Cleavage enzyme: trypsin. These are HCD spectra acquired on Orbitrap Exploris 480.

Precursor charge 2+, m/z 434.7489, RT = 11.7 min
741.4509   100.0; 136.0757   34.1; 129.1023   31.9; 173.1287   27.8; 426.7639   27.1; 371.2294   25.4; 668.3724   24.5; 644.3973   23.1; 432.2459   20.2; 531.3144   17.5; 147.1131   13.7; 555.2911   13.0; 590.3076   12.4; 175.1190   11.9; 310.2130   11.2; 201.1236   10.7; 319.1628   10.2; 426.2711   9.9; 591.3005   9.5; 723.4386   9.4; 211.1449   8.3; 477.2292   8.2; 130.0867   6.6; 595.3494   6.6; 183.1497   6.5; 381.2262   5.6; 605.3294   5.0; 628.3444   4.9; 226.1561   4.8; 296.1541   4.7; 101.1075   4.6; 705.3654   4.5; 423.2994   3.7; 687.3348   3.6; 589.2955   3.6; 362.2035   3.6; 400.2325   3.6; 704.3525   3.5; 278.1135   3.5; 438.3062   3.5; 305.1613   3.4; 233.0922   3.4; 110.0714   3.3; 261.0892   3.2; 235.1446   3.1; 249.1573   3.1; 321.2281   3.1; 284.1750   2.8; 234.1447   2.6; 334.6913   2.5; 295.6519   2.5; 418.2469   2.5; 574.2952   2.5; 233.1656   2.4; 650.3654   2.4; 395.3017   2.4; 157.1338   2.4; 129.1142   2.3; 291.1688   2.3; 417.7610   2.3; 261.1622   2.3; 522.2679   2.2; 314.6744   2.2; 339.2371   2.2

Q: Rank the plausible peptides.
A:
* SLLSSPHK (0.99)

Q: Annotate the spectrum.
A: imm. K at 101.1075, imm. H at 110.0714, y1-18 at 129.1023, y1-17 at 130.0867, y1 at 147.1131, a2 at 173.1287, b2 at 201.1236, y2 at 284.1750, y6^2+ at 334.6913, y3 at 381.2262, y5 at 555.2911, y6-18 at 650.3654, y6 at 668.3724
Likely also present: KPLVIGDK/2 at m/z 435.28, with b2 at 226.1561, y3 at 319.1628, y4 at 432.2459, b4 at 438.3062, y5 at 531.3144, y6 at 644.3973, b7 at 723.4386, y7 at 741.4509